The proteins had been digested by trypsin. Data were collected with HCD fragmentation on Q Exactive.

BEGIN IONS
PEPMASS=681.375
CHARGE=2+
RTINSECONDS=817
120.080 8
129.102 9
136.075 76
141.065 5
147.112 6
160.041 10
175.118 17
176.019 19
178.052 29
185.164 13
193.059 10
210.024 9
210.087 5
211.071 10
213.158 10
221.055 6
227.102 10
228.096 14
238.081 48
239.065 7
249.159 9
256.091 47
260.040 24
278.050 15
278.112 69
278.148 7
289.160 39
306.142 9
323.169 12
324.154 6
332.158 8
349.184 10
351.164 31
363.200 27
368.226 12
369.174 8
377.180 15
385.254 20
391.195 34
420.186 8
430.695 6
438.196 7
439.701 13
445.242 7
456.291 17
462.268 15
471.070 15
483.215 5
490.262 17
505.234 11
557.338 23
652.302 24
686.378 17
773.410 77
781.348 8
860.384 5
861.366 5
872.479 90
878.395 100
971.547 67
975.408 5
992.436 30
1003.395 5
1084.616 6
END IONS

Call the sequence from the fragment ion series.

The precursor ion (m/z 681.375, charge 2+) has a neutral mass of 1360.735 Da.

y ladder, starting at 19.018 for water plus a proton, read from the C-terminus:
y1 175.118: +156.100 = R
y3 385.254: +210.136 = possibly L/I + P (order not shown)
y4 456.291: +71.037 = A
y5 557.338: +101.047 = T
y6 686.378: +129.040 = E
y7 773.410: +87.032 = S
y8 872.479: +99.069 = V
y9 971.547: +99.068 = V
Gap between the last y ion and the whole peptide (MH+): 390.20 = an unread stretch

b series, reading in from the N-terminus, initial value a proton (1.007):
b 278.112: +277.105 = possibly N + Y (order not shown)
b 391.195: +113.083 = L/I
b 490.262: +99.067 = V

The steps fix [277.105]LVVSETA[210.136]R, where a mass stands for residues that they leave open. L is written for L/I.

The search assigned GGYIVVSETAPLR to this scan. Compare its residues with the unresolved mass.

277.105 = GGY (calculated 277.106)
210.136 = PL (calculated 210.137)
Its calculated mass is 1360.735 Da, and the precursor gives 1360.735.

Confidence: 99%
Annotated peaks:
- y1, 175.118
- y3, 385.254
- y4, 456.291
- y5, 557.338
- y6, 686.378
- y7, 773.410
- y8, 872.479
- y9, 971.547
- b3, 278.112
- b4, 391.195
- b5, 490.262
- y3-NH3, 368.226
- a4, 363.200
- a5, 462.268
- internal-IV-CO, 185.164
- internal-IV, 213.158
- imm Y, 136.075